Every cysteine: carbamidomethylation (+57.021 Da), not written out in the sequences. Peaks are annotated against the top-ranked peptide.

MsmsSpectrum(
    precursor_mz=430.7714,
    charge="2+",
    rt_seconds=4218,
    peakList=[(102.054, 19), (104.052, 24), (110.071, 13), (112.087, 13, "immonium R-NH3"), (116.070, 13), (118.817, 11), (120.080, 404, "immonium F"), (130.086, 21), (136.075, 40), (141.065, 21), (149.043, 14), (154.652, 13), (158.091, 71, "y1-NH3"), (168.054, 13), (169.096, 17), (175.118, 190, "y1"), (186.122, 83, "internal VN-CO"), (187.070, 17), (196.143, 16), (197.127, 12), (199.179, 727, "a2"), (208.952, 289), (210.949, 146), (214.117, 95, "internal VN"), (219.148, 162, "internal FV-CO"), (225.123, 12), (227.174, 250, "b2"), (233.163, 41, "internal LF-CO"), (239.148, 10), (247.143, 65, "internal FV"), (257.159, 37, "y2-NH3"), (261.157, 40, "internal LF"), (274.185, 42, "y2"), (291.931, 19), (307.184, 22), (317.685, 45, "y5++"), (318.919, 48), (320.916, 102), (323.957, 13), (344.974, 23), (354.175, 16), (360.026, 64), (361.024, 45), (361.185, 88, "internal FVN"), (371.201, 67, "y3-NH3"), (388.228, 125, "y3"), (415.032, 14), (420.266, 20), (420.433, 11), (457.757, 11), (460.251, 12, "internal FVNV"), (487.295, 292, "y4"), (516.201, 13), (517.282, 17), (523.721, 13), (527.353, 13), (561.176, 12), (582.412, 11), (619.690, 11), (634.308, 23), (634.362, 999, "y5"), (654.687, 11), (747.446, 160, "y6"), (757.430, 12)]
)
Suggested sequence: LLFVNVR
Confidence: confident, 99%
Not ruled out: n/a
Calculated monoisotopic mass: 859.5280 Da; Precursor mass error: +0.3 ppm; Intensity explained: 76%; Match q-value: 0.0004

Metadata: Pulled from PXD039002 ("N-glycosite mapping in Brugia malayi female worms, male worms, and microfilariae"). organism=Brugia malayi. Sample details: material: whole worms; time: adult female; treatment: PNGase F deglycosylation in 18O water; extract: total tryptic peptides (no enrichment). Proteolytic enzyme: trypsin. These are HCD spectra acquired on Q Exactive.